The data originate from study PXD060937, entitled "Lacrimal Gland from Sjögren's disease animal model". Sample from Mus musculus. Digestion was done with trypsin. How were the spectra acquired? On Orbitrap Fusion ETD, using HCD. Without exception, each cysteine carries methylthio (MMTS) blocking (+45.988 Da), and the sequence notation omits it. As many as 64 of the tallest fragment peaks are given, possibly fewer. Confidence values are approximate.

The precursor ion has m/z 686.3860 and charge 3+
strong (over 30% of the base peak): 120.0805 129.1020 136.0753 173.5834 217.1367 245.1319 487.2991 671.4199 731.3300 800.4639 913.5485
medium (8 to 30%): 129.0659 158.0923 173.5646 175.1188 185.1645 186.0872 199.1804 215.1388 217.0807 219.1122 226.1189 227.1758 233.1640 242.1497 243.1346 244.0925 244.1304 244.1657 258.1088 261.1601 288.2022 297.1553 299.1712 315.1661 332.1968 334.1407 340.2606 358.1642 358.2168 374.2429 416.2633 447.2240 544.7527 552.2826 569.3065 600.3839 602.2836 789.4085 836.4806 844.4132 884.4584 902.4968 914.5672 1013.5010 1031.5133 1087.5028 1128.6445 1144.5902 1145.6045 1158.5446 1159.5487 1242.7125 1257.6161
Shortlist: {"NALGNVFVSELLEALAQLR": "99%"}
Elemental formula: C92H153N25O28
Calculated mass: 2056.1317 Da
Share of listed intensity explained: 35%
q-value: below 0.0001
Protein: Enoyl-CoA hydratase domain-containing protein 2, mitochondrial (Echdc2, Q3TLP5)
Species: Mus musculus
Measured neutral mass: 2056.136 Da
Order not fixed by the main ion series: N1-A2, G4-V6, F7-V8, S9-E10
Assigned peaks: 175.12 -> y1; 288.20 -> y2; 416.26 -> y3; 487.30 -> y4; 600.38 -> y5; 671.42 -> y6; 800.46 -> y7; 913.55 -> y8; 1242.71 -> y11; 186.09 -> b2; 299.17 -> b3; 569.31 -> b6; 1031.51 -> b10; 1144.59 -> b11; 552.28 -> b6-NH3; 884.46 -> b9-H2O; 1013.50 -> b10-H2O; 158.09 -> a2; 242.15 -> int(ALG); 120.08 -> imm(F)